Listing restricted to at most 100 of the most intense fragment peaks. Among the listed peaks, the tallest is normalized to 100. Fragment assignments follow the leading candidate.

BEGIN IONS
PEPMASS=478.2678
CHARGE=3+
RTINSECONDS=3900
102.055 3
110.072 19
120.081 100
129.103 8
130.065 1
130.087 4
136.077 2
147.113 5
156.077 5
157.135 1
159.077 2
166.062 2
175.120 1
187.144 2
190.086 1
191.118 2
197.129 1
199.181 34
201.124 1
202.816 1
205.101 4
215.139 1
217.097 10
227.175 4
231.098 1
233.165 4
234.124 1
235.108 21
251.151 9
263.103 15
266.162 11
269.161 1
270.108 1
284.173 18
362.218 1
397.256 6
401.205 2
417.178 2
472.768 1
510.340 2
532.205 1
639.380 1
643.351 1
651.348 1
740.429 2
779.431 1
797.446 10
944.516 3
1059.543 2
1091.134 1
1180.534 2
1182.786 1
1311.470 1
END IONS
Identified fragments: imm. F (120.081) | a2 (199.181) | FD-CO internal (235.108) | imm. H (110.072) | y2 (284.173) | FD internal (263.103) | y2-H2O (266.162) | y7 (797.446) | LH internal (251.151) | y1-H2O (129.103) | y3 (397.256) | y1 (147.113) | b2 (227.175) | y1-NH3 (130.087) | imm. E (102.055) | y8 (944.516) | y6 (740.429) | y4 (510.340) | GTEI internal (401.205) | y9 (1059.543) | GT internal (159.077) | y11-H2O²⁺ (651.348) | y5 (639.380) | y7-H2O (779.431) | TE internal (231.098) | y8²⁺ (472.768)
Suggested sequence: LIFDFGTEILHK
Probability correct: 99%
PTMs: none; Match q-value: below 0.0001; Protein match: Protein translocase subunit SecD (secD, A0A0B7H0V4); Residues: 560-571; Neutral mass: 1431.782 Da; Order not fixed by the main ion series: none

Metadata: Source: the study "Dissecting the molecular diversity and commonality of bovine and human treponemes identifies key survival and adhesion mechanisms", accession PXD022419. Experimental condition: material: cell pellet. Proteolysis was carried out with trypsin. Spectrometer: Q Exactive.